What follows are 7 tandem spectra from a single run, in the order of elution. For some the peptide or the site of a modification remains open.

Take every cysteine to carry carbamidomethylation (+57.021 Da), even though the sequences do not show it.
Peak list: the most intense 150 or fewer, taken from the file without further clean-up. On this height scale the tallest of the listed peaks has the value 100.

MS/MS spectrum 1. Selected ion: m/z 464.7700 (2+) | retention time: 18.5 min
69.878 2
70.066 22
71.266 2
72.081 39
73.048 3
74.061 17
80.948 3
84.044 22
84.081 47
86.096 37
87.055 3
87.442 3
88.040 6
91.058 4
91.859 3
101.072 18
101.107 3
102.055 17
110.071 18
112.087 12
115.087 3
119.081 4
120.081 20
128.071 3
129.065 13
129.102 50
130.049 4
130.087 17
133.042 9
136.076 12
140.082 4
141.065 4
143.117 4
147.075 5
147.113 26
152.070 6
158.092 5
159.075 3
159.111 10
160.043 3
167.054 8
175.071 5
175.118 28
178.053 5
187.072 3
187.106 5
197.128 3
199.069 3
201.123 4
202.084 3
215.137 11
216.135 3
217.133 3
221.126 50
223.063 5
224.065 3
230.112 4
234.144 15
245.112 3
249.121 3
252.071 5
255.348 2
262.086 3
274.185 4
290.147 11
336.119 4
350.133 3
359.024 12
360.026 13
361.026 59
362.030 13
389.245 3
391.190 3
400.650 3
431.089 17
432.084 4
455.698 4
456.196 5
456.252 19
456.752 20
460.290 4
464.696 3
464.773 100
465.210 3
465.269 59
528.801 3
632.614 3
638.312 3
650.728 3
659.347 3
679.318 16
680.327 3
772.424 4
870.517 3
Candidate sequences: no peptide assigned

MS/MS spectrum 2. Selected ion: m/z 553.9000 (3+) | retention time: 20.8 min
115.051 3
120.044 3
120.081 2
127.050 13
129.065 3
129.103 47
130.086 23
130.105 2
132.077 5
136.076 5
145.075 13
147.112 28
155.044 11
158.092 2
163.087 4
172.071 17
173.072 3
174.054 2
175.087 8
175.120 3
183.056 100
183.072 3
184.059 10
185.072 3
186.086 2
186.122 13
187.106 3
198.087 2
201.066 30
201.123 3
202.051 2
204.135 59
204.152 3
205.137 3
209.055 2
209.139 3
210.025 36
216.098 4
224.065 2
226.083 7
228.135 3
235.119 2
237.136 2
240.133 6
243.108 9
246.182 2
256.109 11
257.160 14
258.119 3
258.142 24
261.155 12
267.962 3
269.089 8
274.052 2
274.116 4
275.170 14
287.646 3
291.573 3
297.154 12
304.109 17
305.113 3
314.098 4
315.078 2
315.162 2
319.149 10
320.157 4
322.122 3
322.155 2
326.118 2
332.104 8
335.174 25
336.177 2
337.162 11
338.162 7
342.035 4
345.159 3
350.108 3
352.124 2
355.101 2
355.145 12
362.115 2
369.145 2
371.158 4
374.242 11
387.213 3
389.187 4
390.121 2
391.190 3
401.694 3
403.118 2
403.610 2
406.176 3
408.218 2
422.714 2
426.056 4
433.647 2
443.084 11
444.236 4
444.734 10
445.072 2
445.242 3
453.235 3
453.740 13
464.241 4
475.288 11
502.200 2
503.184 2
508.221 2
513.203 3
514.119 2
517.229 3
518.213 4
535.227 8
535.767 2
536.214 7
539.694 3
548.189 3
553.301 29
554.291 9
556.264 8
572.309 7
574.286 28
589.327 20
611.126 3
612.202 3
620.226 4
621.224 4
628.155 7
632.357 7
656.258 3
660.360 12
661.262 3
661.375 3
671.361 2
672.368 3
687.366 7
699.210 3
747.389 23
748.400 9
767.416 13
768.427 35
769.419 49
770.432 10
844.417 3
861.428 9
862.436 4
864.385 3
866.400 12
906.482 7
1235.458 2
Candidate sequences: no peptide assigned

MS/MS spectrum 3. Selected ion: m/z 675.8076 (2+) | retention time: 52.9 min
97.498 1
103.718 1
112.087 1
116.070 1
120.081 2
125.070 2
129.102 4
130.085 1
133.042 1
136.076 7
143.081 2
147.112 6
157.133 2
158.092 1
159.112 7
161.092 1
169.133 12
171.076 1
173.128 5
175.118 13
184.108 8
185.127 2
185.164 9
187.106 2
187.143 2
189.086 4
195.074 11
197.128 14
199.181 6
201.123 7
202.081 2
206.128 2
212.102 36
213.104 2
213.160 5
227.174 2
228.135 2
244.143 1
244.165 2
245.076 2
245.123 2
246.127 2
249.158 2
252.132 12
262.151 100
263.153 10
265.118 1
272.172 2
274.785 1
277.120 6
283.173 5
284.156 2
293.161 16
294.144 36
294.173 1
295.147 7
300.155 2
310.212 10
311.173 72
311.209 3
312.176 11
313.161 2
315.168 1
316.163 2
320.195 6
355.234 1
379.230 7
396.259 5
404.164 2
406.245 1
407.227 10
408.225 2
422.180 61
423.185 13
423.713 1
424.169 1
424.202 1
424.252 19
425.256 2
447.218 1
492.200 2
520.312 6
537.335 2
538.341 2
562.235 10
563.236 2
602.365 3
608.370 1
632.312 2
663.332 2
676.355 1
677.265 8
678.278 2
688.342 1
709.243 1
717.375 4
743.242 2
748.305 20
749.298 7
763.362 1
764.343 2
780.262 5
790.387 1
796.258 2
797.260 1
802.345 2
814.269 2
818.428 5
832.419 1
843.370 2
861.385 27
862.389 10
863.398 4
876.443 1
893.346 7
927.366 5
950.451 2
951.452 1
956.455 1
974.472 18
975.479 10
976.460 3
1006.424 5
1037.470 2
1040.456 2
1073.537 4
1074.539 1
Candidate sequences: not identified

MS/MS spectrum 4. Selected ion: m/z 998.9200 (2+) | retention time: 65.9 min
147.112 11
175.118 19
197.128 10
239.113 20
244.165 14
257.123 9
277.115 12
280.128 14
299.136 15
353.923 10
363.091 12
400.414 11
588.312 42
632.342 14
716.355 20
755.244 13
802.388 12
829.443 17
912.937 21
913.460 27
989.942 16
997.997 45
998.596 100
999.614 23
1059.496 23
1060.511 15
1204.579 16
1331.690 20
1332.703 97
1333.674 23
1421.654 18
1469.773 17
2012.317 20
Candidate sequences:
* QQFENCMDDLQGNELR, probability 0.90
Calculated mass: 1995.8415 Da
Matched intensity: 20%
Backbone bonds with an ion: 6 of 15
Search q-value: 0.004
Order not shown by the fragments: F3-M7, G12-L15
Annotated peaks: 175.118 y(1), 239.113 b(2)-H2O, 257.123 b(2), 588.312 y(5), 716.355 y(6), 829.443 y(7), 1059.496 y(9)

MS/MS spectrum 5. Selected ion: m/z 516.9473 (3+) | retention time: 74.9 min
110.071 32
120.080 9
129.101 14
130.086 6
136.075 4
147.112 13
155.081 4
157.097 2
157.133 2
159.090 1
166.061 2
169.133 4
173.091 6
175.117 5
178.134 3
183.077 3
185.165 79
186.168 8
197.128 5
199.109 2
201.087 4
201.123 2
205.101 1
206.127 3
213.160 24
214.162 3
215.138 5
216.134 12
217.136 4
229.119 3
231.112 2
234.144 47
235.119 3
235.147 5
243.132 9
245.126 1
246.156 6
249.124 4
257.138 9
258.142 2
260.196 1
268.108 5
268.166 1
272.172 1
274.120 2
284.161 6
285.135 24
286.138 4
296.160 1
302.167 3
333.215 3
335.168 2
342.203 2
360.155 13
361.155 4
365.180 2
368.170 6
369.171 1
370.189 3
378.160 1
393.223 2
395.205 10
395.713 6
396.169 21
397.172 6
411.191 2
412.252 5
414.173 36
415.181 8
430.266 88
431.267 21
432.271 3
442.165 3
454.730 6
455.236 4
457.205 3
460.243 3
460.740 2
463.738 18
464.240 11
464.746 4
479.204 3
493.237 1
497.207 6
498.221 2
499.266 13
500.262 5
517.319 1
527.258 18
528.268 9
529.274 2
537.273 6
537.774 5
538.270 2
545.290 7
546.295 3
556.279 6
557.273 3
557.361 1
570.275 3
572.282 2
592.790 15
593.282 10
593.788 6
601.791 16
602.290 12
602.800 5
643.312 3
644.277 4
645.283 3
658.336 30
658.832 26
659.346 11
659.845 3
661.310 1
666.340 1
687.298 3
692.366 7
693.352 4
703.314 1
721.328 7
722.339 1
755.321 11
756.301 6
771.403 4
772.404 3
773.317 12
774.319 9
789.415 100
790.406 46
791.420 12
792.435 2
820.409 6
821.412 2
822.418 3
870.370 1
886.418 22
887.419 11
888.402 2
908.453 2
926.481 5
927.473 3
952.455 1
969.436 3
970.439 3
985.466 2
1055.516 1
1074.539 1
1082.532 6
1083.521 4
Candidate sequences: unassigned

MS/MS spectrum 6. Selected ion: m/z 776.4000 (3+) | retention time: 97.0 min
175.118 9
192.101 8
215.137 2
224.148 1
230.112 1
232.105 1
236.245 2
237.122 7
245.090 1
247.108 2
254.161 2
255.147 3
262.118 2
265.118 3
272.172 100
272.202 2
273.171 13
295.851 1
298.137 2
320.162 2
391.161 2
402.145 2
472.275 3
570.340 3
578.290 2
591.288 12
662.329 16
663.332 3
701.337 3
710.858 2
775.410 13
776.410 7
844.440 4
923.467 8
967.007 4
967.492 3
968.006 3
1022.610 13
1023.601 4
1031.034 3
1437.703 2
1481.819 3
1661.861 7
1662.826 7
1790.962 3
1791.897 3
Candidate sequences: unknown

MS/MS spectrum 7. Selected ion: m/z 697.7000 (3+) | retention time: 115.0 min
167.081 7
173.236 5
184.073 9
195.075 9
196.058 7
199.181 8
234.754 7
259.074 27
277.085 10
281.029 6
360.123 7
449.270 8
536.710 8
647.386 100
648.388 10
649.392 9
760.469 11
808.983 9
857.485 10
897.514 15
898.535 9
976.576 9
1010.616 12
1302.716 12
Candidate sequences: not identified

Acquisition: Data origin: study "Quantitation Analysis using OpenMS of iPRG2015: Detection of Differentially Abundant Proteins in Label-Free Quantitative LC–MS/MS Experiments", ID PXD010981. Sample source (organism): Saccharomyces cerevisiae. The peptides result from digestion with trypsin. Spectra were acquired by HCD fragmentation; the instrument was Q Exactive.